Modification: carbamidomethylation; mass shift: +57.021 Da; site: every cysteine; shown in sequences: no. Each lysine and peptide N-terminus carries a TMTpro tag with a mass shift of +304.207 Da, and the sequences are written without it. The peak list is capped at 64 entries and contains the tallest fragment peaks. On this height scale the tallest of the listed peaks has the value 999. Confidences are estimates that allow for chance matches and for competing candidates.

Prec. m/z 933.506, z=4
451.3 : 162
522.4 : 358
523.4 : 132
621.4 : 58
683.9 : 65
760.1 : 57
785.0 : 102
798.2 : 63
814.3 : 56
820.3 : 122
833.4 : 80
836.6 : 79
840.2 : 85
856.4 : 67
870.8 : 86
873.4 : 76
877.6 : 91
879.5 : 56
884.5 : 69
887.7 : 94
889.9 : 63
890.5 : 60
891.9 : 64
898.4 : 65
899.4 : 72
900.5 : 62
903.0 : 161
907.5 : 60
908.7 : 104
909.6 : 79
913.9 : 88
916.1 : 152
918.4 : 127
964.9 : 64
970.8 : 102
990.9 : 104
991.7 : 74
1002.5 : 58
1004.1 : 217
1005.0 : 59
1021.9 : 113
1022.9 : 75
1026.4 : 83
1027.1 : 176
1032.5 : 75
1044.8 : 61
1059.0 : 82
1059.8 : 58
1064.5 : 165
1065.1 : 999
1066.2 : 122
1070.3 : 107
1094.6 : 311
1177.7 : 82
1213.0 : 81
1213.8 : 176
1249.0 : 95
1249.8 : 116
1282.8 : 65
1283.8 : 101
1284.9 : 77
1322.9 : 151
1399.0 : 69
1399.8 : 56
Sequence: QVHDEEVAELLATLQASSQAAAEVDVTVAK
Conf.: 90%
Elemental formula: C149[13C]14H270N38[15N]4O56
Calculated mass: 3729.9922 Da
Bonds covered: 10 of 29
From protein: Alpha-internexin (INA, Q16352)
Organism: Homo sapiens
Precursor neutral mass: 3729.995 Da
Fragment matches: y2+ (522.4) | y1+ (451.3) | y2+ 13C (523.4) | b12++ (820.3) | b17++ (1070.3) | b15++ (990.9) | b21++ (1249.0) | b13++ (870.8) | b16++ (1026.4) | b19++ (1177.7) | y3+ (621.4)

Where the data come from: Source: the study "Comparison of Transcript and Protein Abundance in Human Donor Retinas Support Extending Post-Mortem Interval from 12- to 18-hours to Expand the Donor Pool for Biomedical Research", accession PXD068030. Sample origin: Homo sapiens. Experimental condition: material: retina (macular punch inferior to fovea); mixed in multiplex: post-mortem interval 12 h and 18 h, 7 donors; fraction: high pH fraction 28% acetonitrile. Cleavage enzyme: trypsin. Measured on Orbitrap Eclipse (CID). Low-resolution MS/MS; allow 0.5 m/z on fragment masses.